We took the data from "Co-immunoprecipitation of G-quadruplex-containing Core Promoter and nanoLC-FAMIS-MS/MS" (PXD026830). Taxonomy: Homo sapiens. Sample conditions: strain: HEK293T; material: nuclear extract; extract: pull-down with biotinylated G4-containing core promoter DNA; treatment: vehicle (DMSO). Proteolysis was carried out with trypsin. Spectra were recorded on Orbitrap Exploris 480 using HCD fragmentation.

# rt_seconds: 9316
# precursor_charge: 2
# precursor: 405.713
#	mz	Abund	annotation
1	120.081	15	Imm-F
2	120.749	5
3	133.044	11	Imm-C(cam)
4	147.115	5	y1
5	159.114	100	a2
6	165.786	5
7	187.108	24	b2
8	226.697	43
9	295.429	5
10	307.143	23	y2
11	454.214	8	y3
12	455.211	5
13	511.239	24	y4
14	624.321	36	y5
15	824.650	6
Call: SVLGFC(cam)K - 99%
Theoretical neutral mass: 809.4106 Da
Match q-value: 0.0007
Precursor neutral mass: 809.411 Da